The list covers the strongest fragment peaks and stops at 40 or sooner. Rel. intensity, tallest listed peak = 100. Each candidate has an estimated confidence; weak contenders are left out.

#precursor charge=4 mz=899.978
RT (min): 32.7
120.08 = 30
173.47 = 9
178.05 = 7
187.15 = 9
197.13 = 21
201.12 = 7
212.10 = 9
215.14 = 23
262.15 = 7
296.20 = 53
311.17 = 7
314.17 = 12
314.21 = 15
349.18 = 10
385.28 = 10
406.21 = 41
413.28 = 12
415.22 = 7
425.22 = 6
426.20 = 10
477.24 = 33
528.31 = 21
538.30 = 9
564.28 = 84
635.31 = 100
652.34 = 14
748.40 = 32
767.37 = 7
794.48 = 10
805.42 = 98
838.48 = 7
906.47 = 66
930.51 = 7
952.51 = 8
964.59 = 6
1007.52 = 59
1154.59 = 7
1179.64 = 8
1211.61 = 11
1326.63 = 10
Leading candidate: ITVVDPNVNLNPNLKEVIGLQDGFTTGLASAGSSR
P(correct): 99%
Formula: C156H258N44O53 | Monoisotopic mass: 3595.8846 Da | Matched intensity: 96% | Bonds covered: 21 of 34 | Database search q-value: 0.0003 | Precursor neutral mass: 3595.883 Da | Order taken from the database: I1-T2, P6-V8, L10-N11, P12-V17, I18-Q21, S34-R35
Peak assignments:
mz,ion
120.08,Imm-F
187.15,a2
197.13,b2-H2O
201.12,internal TV
212.10,internal PN
215.14,b2
262.15,y2
296.20,b3-H2O
311.17,internal PNV
314.17,internal VVD
314.21,b3
349.18,y3
385.28,a4
406.21,y4
413.28,b4
415.22,internal TVVD
425.22,internal PNVN
426.20,internal VDPN
477.24,y5
528.31,b5
538.30,internal PNVNL
564.28,y6
635.31,y7
652.34,internal PNVNLN
748.40,y8
805.42,y9
838.48,b8
906.47,y10
930.51,b17^2+
952.51,b9
1007.52,y11
1154.59,y12
1179.64,b11
1211.61,y13
1326.63,y14

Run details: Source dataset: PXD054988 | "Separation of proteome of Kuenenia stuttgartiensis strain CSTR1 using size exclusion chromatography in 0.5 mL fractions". Origin (species): Candidatus Kuenenia stuttgartensis. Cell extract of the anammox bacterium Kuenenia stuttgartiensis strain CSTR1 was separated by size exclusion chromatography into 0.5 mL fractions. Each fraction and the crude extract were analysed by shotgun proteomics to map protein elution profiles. Sample details: run type: fraction series; strain: CSTR1; material: cell extract; extract: size exclusion fraction F3 (0.5 mL); fraction: F3. Protein digestion was performed with trypsin. Note that the data were acquired on Orbitrap Fusion with HCD fragmentation.